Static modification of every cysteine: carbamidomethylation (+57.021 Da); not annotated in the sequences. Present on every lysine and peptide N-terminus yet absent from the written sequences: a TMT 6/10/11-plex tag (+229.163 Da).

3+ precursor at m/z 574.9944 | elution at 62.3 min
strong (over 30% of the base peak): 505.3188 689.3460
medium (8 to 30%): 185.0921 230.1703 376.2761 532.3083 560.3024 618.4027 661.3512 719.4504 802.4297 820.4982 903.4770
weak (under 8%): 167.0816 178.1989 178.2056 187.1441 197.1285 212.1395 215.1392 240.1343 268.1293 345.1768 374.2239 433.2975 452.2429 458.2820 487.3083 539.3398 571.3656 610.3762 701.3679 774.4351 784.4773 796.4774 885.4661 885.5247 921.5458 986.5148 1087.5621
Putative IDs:
1. SGWEITTTLEK, 99%
Modified residues: only the fixed ones | Calculated mass: 1721.9605 Da | Mass error: +0.5 ppm | Matched intensity: 84% | Bond coverage: 9 of 10 | Organism: Mus musculus | Precursor neutral mass: 1721.961 Da | Order taken from the database: S1-G2
Peak identities: 376.2761 y1+ | 505.3188 y2+ | 618.4027 y3+ | 719.4504 y4+ | 820.4982 y5+ | 921.5458 y6+ | 374.2239 b2+ | 560.3024 b3+ | 689.3460 b4+ | 802.4297 b5+ | 903.4770 b6+ | 487.3083 y2-H2O+ | 885.4661 b6-H2O+ | 986.5148 b7-H2O+ | 1087.5621 b8-H2O+ | 532.3083 a3+ | 661.3512 a4+ | 774.4351 a5+ | 187.1441 int. IT-CO | 197.1285 int. IT-H2O | 215.1392 int. IT | 230.1703 tag ion

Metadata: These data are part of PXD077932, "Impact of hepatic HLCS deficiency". The sample is from Mus musculus. Sample conditions: run type: fraction series; material: liver; genotype: Hlcs floxed; time: 24 h fasted; tmt mix: eGFP-injected control and iCre-injected Hlcs liver knockout; fraction: 6. Protease: trypsin. The instrument was Orbitrap Fusion Lumos, and the fragmentation method was HCD.